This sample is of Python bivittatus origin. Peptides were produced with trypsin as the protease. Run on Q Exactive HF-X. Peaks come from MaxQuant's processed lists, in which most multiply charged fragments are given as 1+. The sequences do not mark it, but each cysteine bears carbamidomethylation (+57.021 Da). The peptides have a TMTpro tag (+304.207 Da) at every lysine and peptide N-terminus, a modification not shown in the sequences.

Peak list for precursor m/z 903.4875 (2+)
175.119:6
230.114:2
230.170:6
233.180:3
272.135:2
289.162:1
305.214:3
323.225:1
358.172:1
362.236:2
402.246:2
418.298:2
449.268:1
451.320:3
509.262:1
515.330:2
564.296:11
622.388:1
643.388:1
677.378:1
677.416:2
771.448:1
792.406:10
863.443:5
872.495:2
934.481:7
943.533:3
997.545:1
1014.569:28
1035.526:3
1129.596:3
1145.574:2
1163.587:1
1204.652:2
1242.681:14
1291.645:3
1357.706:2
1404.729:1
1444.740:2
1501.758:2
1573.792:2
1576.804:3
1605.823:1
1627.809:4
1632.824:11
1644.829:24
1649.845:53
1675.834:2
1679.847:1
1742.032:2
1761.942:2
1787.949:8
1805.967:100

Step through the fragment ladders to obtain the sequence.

Precursor: m/z 903.4875; charge: 2+; neutral mass: 1804.960 Da.

Reading from the C-terminal end, the y series starts at water plus a proton (19.018):
y1 175.119: +156.101 = R
y2 289.162: +114.043 = N
y3 402.246: +113.084 = L/I
y4 515.330: +113.084 = L/I
y5 643.388: +128.058 = Q
y6 771.448: +128.060 = Q
y7 872.495: +101.047 = T
y8 943.533: +71.038 = A
y9 1014.569: +71.036 = A
y10 1129.596: +115.027 = D
y11 1242.681: +113.085 = L/I
y12 1357.706: +115.025 = D
y13 1444.740: +87.034 = S
MH+ minus the last y ion: 361.23 = G with the terminal +304.21

b ladder, read from the N-terminal end, beginning with a proton (1.007):
b1 362.236: +361.229 = G with the terminal +304.21
b2 449.268: +87.032 = S
b3 564.296: +115.028 = D
b4 677.378: +113.082 = L/I
b5 792.406: +115.028 = D
b6 863.443: +71.037 = A
b7 934.481: +71.038 = A
b8 1035.526: +101.045 = T
b9 1163.587: +128.061 = Q
b10 1291.645: +128.058 = Q
b11 1404.729: +113.084 = L/I
Subtract the last b ion from the whole peptide (MH+, less water): 383.23 = residues not identified by this step

The peptide comes out as GSDLDAATQQLLNR, calculated mass 1804.960 Da. Note that the steps do not separate L from I.

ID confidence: 99%
Peaks accounted for: 175.119 -> y1 | 289.162 -> y2 | 402.246 -> y3 | 515.330 -> y4 | 643.388 -> y5 | 771.448 -> y6 | 872.495 -> y7 | 943.533 -> y8 | 1014.569 -> y9 | 1129.596 -> y10 | 1242.681 -> y11 | 1357.706 -> y12 | 1444.740 -> y13 | 362.236 -> b1 | 449.268 -> b2 | 564.296 -> b3 | 677.378 -> b4 | 792.406 -> b5 | 863.443 -> b6 | 934.481 -> b7 | 1035.526 -> b8 | 1163.587 -> b9 | 1291.645 -> b10 | 1404.729 -> b11 | 272.135 -> y2-NH3 | 997.545 -> y9-NH3 | 1145.574 -> b9-H2O | 1805.967 -> precursor | 358.172 -> internal TQQ | 305.214 -> cleaved tag